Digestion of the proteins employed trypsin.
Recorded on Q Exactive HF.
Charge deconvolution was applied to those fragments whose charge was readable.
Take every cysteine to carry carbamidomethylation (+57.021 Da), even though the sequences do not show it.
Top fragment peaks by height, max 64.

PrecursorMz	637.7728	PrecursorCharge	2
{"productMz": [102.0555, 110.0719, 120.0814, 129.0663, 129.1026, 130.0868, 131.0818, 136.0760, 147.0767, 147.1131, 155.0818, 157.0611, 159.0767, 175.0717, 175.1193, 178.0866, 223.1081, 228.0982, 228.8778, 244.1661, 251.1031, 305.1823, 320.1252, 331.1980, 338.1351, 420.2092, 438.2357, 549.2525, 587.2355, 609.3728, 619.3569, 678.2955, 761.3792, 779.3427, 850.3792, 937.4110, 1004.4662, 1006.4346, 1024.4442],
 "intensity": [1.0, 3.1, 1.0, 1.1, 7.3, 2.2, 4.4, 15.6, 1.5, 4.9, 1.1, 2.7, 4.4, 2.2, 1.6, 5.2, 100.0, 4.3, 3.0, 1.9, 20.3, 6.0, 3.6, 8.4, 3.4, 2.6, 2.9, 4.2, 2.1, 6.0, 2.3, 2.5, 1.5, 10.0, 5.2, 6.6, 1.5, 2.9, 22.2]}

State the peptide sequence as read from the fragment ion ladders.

Taking the precursor at m/z 637.7728 with its charge of 2+, we get a neutral mass of 1273.531 Da.

With water plus a proton (19.018) as the starting point, the y ladder from the C-terminus reads:
y1 147.1131: +128.0953 = K
y3 305.1823: +158.0692 = a mass that would fit A + S, or G + T
y4 420.2092: +115.0269 = D
y5 549.2525: +129.0433 = E
y6 678.2955: +129.0430 = E
y7 779.3427: +101.0472 = T
y8 850.3792: +71.0365 = A
y9 937.4110: +87.0318 = S
y10 1024.4442: +87.0332 = S
Gap from the last y ion to MH+: 250.09 = a mass that would fit S + Y

Series: b; read from: N-terminus; start: a proton (1.007):
b2 251.1031: +250.0958 = a mass that would fit S + Y
b3 338.1351: +87.0320 = S

These singly charged ions give only part of the sequence: <gap 250.0958>SSATEED<gap 158.0692>K.

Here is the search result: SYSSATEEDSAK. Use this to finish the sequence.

The gap of 250.0958 is SY, calculated 250.095.
The gap of 158.0692 is SA, calculated 158.069.
The peptide's calculated mass is 1273.531 Da.

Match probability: 99%
Peak annotations: 223.1081 (a2), 1024.4442 (y10), 251.1031 (b2), 136.0760 (Y immonium), 779.3427 (y7), 129.1026 (y1-H2O), 937.4110 (y9), 305.1823 (y3), 850.3792 (y8), 147.1131 (y1), 131.0818 (internal SA-CO), 159.0767 (internal SA), 549.2525 (y5), 320.1252 (b3-H2O), 338.1351 (b3), 1006.4346 (y10-H2O), 157.0611 (internal SS-H2O), 420.2092 (y4), 678.2955 (y6), 175.0717 (internal SS), 130.0868 (y1-NH3), 147.0767 (internal SS-CO), 102.0555 (E immonium)